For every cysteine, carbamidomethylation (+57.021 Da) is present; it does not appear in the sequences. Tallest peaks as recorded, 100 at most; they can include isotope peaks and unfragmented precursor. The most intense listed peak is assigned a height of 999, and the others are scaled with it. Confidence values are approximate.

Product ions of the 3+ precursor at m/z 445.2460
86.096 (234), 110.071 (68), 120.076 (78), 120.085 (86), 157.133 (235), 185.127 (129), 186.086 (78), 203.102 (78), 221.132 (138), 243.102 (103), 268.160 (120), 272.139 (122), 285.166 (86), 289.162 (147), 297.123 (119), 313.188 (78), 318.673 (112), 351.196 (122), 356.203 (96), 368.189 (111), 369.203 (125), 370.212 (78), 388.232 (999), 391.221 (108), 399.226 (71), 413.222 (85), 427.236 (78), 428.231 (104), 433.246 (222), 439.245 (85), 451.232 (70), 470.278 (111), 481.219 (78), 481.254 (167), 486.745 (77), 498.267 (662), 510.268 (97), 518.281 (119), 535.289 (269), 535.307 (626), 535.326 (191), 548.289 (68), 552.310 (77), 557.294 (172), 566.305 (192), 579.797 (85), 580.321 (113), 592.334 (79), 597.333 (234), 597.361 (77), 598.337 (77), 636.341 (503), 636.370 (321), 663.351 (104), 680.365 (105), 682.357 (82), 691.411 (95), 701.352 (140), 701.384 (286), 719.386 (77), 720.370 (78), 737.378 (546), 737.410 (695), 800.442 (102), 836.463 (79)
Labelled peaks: 289.162 y2 +NR | 388.232 y3 +V | 535.307 y4 +F | 636.341 y5 +T | 318.673 y5++ | 369.203 y6++ +T | 836.463 y7 +V | 185.127 b2 +AL | 313.188 b3 +Q | 427.236 b4 +N | 498.267 b5 +A | 597.333 b6 +V | 272.139 y2-NH3 | 518.281 y4-NH3 | 719.386 y6-H2O | 720.370 y6-NH3 | 566.305 y10-H2O++ | 580.321 b6-NH3 | 680.365 b7-H2O | 157.133 a2 | 439.245 precursor-H2O+++ | 186.086 int(NA) | 203.102 int(TT) | 86.096 immonium L/I | 598.337 b6 isotope
Sequences that fit:
#1 ALQNAVTTFVNR (near certain)
Elemental formula: C58H96N18O18
Mass error: +0.9 ppm
Share of listed intensity explained: 48%
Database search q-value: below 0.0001

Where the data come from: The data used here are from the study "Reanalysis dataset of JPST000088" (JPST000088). Organism: Homo sapiens. The proteins had been digested by trypsin. Acquisition instrument: TripleTOF 5600.